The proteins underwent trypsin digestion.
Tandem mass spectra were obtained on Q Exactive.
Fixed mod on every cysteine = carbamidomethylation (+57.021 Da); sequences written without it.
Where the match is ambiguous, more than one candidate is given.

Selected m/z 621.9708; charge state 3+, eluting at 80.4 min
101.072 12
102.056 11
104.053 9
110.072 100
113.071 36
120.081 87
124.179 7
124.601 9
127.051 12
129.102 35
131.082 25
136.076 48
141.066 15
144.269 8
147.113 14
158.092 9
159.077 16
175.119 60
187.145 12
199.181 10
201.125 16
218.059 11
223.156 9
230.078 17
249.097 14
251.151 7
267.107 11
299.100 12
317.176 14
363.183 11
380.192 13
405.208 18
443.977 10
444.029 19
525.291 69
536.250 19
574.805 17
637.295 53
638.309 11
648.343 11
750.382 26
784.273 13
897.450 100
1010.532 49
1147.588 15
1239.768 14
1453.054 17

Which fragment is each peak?
102.056 = E immonium; 104.053 = M immonium; 110.072 = H immonium; 120.081 = F immonium; 131.082 = a2; 141.066 = b2-H2O; 158.092 = y1-NH3; 159.077 = b2; 175.119 = y1; 201.125 = internal SL; 223.156 = internal HL-CO; 230.078 = internal ND; 249.097 = internal EH-H2O; 251.151 = internal HL; 267.107 = internal EH; 380.192 = internal LEH; 405.208 = y3; 536.250 = y4; 637.295 = y5; 750.382 = y6; 897.450 = y7; 1010.532 = y8; 1147.588 = y9

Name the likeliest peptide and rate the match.
  GTNDSLEHLFLTMTER (confidence 99%)